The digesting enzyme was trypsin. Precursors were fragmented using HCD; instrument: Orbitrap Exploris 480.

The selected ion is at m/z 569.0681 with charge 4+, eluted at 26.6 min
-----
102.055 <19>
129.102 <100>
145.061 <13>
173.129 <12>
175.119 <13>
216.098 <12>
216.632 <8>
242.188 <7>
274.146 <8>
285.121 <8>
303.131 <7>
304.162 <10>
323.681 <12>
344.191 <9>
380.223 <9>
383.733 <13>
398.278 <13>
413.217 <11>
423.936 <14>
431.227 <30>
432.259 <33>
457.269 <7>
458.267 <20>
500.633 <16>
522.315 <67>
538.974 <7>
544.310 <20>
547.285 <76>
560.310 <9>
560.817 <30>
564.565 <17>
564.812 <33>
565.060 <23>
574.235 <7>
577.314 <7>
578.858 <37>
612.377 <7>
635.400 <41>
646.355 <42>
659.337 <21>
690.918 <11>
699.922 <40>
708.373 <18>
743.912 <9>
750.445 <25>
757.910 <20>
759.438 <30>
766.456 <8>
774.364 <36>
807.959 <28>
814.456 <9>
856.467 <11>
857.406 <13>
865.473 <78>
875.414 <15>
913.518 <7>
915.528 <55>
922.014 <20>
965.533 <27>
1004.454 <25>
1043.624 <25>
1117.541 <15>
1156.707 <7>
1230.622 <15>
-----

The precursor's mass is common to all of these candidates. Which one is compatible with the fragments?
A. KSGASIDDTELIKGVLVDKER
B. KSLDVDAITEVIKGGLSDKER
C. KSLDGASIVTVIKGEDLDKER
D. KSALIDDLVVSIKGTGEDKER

Answer: A, KSGASIDDTELIKGVLVDKER. Matched b and y ions stand at 39 for A, 7 for B, 10 for C and 7 for D.

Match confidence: 99%
Identified fragments:
* 175.119 = y1
* 304.162 = y2
* 432.259 = y3
* 216.632 = y3^2+
* 547.285 = y4
* 274.146 = y4^2+
* 646.355 = y5
* 323.681 = y5^2+
* 759.438 = y6
* 380.223 = y6^2+
* 915.528 = y8
* 458.267 = y8^2+
* 1043.624 = y9
* 522.315 = y9^2+
* 1156.707 = y10
* 578.858 = y10^2+
* 635.400 = y11^2+
* 423.936 = y11^3+
* 699.922 = y12^2+
* 750.445 = y13^2+
* 500.633 = y13^3+
* 807.959 = y14^2+
* 538.974 = y14^3+
* 865.473 = y15^2+
* 577.314 = y15^3+
* 922.014 = y16^2+
* 965.533 = y17^2+
* 344.191 = b4
* 431.227 = b5
* 544.310 = b6
* 659.337 = b7
* 774.364 = b8
* 875.414 = b9
* 1004.454 = b10
* 1117.541 = b11
* 1230.622 = b12
* 708.373 = b14^2+
* 757.910 = b15^2+
* 814.456 = b16^2+
* 690.918 = y12-18^2+
* 856.467 = y15-18^2+
* 413.217 = b5-18
* 857.406 = b9-18
* 564.565 = precursor-18^4+
* 564.812 = precursor-17^4+
* 145.061 = internal SG
* 216.098 = internal SGA
* 242.188 = internal IK
* 303.131 = internal SGAS
* 398.278 = internal IKGV
* 457.269 = internal TELI
* 102.055 = Imm-E
* 565.060 = precursor-17^4+ isotope